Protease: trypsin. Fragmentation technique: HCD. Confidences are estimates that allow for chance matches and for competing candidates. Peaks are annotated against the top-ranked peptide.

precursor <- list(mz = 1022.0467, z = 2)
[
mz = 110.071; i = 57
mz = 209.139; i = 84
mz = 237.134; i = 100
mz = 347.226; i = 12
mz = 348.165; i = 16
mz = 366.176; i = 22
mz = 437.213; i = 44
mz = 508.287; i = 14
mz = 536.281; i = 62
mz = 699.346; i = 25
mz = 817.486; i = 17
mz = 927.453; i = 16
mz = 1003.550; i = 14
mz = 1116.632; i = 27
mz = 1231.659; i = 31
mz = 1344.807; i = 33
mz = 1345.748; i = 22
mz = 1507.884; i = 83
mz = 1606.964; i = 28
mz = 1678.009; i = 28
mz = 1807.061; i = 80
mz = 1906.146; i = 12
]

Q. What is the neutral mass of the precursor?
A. First m/z − 1.00728, then × 2: 2042.079 Da.

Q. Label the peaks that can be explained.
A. 347.226 is y3, 817.486 is y7, 1003.550 is y9, 1116.632 is y10, 1231.659 is y11, 237.134 is b2, 366.176 is b3, 437.213 is b4, 536.281 is b5, 699.346 is b6, 927.453 is b8, 348.165 is b3-H2O, 209.139 is a2, 508.287 is a5, 110.071 is immonium H

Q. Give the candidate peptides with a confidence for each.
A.
  HVEAVYIDIADRSQVLSK 99%

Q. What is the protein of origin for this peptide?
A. Phosphatidylinositol transfer protein alpha isoform (PITPNA, Q00169), residues 135 to 152.